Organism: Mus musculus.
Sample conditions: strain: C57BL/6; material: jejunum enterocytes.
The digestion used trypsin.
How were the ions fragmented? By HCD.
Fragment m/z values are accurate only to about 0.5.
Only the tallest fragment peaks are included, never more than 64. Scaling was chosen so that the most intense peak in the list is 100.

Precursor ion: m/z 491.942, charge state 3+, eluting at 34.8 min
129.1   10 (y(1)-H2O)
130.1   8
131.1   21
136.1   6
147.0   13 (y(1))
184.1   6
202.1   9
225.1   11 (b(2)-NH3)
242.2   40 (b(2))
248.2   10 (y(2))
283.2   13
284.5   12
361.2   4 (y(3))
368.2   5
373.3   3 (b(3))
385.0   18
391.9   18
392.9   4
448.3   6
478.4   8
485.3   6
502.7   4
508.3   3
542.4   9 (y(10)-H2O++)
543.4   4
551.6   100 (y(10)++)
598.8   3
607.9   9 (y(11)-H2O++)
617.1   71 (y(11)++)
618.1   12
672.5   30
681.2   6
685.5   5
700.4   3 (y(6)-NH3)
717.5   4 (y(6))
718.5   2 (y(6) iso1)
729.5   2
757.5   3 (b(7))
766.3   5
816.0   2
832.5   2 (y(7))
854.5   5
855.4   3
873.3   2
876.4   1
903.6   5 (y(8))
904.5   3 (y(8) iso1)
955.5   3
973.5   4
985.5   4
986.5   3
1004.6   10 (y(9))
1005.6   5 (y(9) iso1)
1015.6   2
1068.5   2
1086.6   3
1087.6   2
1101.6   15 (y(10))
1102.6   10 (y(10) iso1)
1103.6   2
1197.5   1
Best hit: LQMPTADRVTLTK (prob. 99%)
Chemical formula: C63H112N18O20S; Monoisotopic mass: 1472.8021 Da; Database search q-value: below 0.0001; Protein: Caspase-1 (Casp1, P29452); Position in protein: 382-394; Organism: Mus musculus; Measured neutral mass: 1472.804 Da